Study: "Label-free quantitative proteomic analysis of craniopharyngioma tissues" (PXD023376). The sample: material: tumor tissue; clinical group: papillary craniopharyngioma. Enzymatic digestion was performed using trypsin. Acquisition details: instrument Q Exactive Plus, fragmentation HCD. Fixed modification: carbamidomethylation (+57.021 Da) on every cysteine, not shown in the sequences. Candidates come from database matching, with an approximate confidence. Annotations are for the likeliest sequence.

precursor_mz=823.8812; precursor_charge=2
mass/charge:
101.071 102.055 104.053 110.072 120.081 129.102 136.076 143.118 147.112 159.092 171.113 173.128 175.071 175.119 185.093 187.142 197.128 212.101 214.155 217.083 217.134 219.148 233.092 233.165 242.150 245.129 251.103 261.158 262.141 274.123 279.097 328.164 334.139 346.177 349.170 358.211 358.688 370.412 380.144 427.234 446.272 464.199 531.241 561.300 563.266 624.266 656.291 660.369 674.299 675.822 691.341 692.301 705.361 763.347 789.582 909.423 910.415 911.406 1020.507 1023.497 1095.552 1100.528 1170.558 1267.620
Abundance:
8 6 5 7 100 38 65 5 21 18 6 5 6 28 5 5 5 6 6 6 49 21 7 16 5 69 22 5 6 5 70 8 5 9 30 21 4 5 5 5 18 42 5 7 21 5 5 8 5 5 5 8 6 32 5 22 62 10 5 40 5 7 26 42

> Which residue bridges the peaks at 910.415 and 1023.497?
The two peaks differ by 113.082; this matches leucine or isoleucine (L/I), residue mass 113.084.

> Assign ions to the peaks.
120.08 -> Imm-F; 279.10 -> b2; 245.13 -> PF internal; 136.08 -> Imm-Y; 910.42 -> y8; 217.13 -> PF-28 internal; 1267.62 -> y11; 464.20 -> y4; 1023.50 -> y9; 129.10 -> y1-18; 763.35 -> y7; 349.17 -> y3; 1170.56 -> y10; 251.10 -> a2; 563.27 -> y5; 147.11 -> y1; 358.21 -> PFI internal; 233.17 -> FI-28 internal; 346.18 -> TPF internal; 328.16 -> TPF-18 internal; 217.08 -> DT internal; 262.14 -> y2; 102.06 -> Imm-E; 705.36 -> PFIFAE internal; 380.14 -> b3; 674.30 -> y6-18; 624.27 -> b5; 261.16 -> FI internal

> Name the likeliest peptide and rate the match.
{"YDTPFIFAEVN(deam)SDK": "99%"}